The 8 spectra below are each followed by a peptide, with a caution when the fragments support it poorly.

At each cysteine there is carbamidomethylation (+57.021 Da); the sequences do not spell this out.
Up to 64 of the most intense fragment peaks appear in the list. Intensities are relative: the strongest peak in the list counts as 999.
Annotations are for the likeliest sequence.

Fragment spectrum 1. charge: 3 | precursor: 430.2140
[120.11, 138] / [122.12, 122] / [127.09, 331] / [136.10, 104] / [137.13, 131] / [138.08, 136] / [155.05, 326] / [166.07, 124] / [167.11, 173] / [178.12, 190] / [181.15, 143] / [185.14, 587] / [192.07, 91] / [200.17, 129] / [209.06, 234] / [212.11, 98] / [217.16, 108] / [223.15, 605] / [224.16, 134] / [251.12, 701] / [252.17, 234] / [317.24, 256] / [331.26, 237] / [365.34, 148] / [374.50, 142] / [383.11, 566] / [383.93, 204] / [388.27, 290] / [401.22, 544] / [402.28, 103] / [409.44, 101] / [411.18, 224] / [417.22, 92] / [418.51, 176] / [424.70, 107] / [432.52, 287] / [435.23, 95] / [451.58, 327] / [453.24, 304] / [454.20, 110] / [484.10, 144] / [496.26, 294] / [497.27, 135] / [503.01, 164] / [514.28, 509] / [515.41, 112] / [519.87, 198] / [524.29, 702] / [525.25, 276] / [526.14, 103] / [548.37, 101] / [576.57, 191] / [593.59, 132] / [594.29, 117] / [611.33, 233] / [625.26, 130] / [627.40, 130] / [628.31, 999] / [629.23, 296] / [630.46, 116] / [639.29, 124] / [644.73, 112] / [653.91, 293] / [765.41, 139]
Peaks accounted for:
185.14 → y1
401.22 → y3
514.28 → y4
628.31 → y5
765.41 → y6
383.11 → y6 2+
519.87 → y9 2+
576.57 → y10 2+
251.12 → b2
453.24 → b4
524.29 → b5
331.26 → b6 2+
388.27 → b7 2+
167.11 → y1-H2O
435.23 → b4-H2O
223.15 → a2
402.28 → y3 isotope
454.20 → b4 isotope
515.41 → y4 isotope
525.25 → b5 isotope
629.23 → y5 isotope
ID: HLSDAHNISER[Label:13C(6)15N(4)]
Posterior probability: 99%
Other candidates: nothing close

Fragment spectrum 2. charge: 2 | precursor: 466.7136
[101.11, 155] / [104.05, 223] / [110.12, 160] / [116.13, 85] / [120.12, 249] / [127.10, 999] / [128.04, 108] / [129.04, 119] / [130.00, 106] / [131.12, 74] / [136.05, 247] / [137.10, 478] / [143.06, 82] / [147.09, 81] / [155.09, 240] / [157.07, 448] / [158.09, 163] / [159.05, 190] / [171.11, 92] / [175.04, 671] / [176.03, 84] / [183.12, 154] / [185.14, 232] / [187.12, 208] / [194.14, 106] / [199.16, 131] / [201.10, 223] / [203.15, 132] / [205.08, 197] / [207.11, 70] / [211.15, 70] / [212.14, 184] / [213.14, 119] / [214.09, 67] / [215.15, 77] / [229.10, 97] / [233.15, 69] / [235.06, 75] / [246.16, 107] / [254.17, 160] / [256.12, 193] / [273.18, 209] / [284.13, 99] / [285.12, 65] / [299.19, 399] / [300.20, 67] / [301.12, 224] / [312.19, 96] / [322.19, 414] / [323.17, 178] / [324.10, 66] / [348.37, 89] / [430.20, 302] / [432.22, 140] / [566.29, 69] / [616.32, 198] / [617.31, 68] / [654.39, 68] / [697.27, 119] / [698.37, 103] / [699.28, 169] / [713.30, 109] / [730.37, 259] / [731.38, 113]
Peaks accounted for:
155.09 → y1
212.14 → y2
299.19 → y3
430.20 → y4
616.32 → y5
730.37 → y6
203.15 → b2
137.10 → y1-H2O
194.14 → y2-H2O
713.30 → y6-NH3
185.14 → b2-H2O
175.04 → a2
104.05 → M immonium
159.05 → W immonium
731.38 → y6 isotope
ID: AMNWMSGK[Label:13C(6)15N(2)]
Posterior probability: 99%
Other candidates: nothing close

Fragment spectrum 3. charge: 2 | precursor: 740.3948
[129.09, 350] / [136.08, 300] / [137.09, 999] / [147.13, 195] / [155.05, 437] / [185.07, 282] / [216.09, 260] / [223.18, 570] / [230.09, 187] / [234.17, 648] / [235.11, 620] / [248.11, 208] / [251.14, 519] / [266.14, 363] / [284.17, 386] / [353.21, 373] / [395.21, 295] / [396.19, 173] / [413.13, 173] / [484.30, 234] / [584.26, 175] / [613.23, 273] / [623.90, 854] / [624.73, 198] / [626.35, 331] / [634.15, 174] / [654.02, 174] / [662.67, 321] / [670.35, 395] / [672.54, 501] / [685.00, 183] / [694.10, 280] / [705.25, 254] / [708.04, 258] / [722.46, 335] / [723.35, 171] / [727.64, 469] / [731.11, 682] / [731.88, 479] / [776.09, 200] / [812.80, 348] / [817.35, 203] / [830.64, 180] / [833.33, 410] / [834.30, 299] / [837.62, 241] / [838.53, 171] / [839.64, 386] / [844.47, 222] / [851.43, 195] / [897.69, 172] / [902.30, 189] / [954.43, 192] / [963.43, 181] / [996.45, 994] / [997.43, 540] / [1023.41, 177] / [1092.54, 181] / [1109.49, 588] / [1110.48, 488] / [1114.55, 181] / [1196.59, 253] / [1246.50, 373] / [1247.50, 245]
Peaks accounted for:
155.05 → y1
284.17 → y2
413.13 → y3
613.23 → y5
670.35 → y6
833.33 → y7
996.45 → y8
1109.49 → y9
1246.50 → y10
623.90 → y10 2+
672.54 → y11 2+
234.17 → b2
484.30 → b4
954.43 → b8
1196.59 → b10
137.09 → y1-H2O
395.21 → y3-H2O
1092.54 → y9-NH3
216.09 → b2-H2O
353.21 → b3-H2O
731.11 → p-H2O 2+
136.08 → Y immonium
997.43 → y8 isotope
1110.48 → y9 isotope
1247.50 → y10 isotope
ID: K[Label:13C(6)15N(2)]PHIYYGSLEEK[Label:13C(6)15N(2)]
Posterior probability: 99%
Other candidates: nothing close

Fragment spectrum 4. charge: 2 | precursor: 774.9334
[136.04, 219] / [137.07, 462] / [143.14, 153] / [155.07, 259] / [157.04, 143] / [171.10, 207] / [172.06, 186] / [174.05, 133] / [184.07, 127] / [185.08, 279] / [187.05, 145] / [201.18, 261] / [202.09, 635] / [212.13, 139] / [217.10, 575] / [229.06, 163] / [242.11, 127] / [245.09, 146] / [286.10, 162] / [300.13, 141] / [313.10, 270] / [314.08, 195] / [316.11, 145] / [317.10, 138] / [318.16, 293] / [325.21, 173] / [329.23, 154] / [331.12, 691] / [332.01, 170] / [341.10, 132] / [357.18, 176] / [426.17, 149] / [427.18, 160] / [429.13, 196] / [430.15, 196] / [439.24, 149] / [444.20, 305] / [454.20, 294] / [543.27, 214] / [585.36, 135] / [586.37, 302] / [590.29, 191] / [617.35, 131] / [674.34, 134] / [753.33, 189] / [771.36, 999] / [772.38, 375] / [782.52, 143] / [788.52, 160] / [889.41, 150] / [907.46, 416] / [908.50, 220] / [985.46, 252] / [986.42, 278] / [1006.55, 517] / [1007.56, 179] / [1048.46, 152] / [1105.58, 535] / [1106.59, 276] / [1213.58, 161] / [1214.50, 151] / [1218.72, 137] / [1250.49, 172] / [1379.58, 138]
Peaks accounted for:
155.07 → y1
318.16 → y2
674.34 → y5
771.36 → y6
907.46 → y7
454.20 → y7 2+
1006.55 → y8
1105.58 → y9
1218.72 → y10
202.09 → b2
331.12 → b3
444.20 → b4
543.27 → b5
137.07 → y1-H2O
300.13 → y2-H2O
753.33 → y6-H2O
184.07 → b2-H2O
185.08 → b2-NH3
313.10 → b3-H2O
426.17 → b4-H2O
427.18 → b4-NH3
1213.58 → b11-H2O
174.05 → a2
136.04 → Y immonium
772.38 → y6 isotope
908.50 → y7 isotope
1007.56 → y8 isotope
1106.59 → y9 isotope
1214.50 → b11-H2O isotope
ID: NSEIVVK[Label:13C(6)15N(2)]PNLEYK[Label:13C(6)15N(2)]
Posterior probability: 99%
Other candidates: nothing close

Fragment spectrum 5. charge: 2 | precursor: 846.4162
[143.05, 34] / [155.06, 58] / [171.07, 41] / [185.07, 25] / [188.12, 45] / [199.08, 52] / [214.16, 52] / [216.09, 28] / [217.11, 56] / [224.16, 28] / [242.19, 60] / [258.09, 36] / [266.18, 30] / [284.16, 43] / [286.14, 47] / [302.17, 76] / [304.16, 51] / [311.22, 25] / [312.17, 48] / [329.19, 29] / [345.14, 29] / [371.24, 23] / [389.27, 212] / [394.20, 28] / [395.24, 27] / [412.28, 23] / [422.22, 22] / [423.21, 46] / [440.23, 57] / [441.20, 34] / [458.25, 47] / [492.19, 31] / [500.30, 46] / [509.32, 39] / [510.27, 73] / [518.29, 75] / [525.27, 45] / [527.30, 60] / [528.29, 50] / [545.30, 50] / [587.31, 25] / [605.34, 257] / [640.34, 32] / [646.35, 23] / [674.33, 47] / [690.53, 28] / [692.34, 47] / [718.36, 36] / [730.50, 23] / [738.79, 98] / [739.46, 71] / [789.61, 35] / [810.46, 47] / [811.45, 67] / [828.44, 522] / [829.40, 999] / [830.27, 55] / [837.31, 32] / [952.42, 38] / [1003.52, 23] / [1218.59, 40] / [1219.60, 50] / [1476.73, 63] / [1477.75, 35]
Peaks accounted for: no ion series assigned
ID: unassigned

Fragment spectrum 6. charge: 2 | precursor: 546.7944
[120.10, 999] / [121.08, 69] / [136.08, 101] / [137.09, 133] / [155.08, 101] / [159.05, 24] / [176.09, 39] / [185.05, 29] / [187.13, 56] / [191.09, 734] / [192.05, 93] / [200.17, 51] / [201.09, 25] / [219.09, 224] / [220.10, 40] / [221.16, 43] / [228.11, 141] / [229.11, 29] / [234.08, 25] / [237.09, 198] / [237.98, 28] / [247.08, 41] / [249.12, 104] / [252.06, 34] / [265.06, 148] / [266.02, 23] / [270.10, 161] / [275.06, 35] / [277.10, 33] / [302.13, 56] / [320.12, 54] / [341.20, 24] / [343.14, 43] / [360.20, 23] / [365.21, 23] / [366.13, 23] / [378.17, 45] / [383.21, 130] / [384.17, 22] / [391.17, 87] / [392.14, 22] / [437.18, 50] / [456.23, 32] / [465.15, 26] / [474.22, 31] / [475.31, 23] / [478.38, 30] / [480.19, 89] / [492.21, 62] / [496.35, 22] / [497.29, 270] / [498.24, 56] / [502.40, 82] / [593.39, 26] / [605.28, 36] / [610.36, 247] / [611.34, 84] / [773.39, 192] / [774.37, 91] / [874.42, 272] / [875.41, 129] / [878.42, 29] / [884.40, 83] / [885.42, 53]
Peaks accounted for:
155.08 → y1
270.10 → y2
383.21 → y3
497.29 → y4
249.12 → y4 2+
610.36 → y5
773.39 → y6
874.42 → y7
219.09 → b2
320.12 → b3
137.09 → y1-H2O
252.06 → y2-H2O
365.21 → y3-H2O
366.13 → y3-NH3
480.19 → y4-NH3
593.39 → y5-NH3
502.40 → y8-H2O 2+
302.13 → b3-H2O
465.15 → b4-H2O
191.09 → a2
120.10 → F immonium
136.08 → Y immonium
384.17 → y3 isotope
498.24 → y4 isotope
611.34 → y5 isotope
774.37 → y6 isotope
875.41 → y7 isotope
ID: AFTYINLDK[Label:13C(6)15N(2)]
Posterior probability: 99%
Other candidates: nothing close

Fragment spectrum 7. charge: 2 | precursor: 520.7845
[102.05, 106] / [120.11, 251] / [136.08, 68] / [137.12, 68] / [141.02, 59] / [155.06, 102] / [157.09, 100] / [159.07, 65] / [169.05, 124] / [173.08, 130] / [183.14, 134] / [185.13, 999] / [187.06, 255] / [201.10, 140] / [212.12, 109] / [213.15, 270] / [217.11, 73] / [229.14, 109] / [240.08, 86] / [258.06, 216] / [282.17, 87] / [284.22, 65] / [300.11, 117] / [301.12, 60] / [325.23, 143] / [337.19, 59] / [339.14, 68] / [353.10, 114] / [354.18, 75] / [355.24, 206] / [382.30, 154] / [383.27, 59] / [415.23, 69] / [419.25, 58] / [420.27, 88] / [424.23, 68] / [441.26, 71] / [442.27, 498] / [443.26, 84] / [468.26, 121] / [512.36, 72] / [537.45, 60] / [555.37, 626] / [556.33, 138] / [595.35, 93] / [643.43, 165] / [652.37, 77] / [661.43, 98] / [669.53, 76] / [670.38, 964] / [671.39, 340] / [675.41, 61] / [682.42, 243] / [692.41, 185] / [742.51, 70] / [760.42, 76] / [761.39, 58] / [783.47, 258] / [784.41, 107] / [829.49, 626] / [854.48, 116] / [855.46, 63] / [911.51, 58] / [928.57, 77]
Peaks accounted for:
185.13 → y1
355.24 → y3
442.27 → y4
555.37 → y5
670.38 → y6
783.47 → y7
854.48 → y8
911.51 → y9
187.06 → b2
258.06 → b3
337.19 → y3-H2O
424.23 → y4-H2O
537.45 → y5-H2O
652.37 → y6-H2O
169.05 → b2-H2O
240.08 → b3-H2O
353.10 → b4-H2O
468.26 → b5-H2O
102.05 → a1
159.07 → a2
443.26 → y4 isotope
556.33 → y5 isotope
671.39 → y6 isotope
784.41 → y7 isotope
855.46 → y8 isotope
ID: EGALDLSGLR[Label:13C(6)15N(4)]
Posterior probability: 99%
Other candidates: nothing close

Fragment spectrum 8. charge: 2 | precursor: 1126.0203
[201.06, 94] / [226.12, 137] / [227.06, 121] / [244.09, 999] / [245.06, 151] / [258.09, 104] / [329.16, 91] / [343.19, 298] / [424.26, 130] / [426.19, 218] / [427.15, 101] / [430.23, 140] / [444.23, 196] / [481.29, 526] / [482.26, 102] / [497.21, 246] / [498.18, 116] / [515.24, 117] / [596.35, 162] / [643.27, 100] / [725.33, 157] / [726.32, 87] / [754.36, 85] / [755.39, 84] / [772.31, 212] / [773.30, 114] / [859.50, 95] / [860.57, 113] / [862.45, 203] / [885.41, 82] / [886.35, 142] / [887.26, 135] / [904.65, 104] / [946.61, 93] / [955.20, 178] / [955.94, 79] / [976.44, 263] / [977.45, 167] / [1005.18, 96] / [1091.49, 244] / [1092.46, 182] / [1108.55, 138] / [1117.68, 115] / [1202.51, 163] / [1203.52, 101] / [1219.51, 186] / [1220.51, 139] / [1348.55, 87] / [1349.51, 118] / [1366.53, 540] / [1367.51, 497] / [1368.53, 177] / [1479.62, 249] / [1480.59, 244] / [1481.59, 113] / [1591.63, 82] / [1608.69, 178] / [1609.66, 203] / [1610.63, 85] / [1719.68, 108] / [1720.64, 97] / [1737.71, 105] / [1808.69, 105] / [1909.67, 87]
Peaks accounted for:
424.26 → y4
481.29 → y5
596.35 → y6
725.33 → y7
862.45 → y8
976.44 → y9
1091.49 → y10
1219.51 → y11
1366.53 → y12
1479.62 → y13
1608.69 → y14
904.65 → y16 2+
955.20 → y17 2+
244.09 → b2
343.19 → b3
444.23 → b4
515.24 → b5
643.27 → b6
772.31 → b7
885.41 → b8
1202.51 → y11-NH3
1348.55 → y12-H2O
426.19 → b4-H2O
497.21 → b5-H2O
754.36 → b7-H2O
226.12 → y2 or b2-H2O
482.26 → y5 isotope
726.32 → y7 isotope
773.30 → b7 isotope
977.45 → y9 isotope
1092.46 → y10 isotope
1203.52 → y11-NH3 isotope
1220.51 → y11 isotope
1367.51 → y12 isotope
1480.59 → y13 isotope
1609.66 → y14 isotope
ID: DQVTAQEIFQDNHEDGPTAK[Label:13C(6)15N(2)]
Posterior probability: 99%
Other candidates: nothing close

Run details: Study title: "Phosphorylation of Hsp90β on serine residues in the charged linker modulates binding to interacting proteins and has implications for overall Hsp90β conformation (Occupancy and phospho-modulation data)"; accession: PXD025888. Sample from Homo sapiens. These spectra were measured on Orbitrap Fusion. Fragment masses are of low resolution, good to about 0.5 m/z.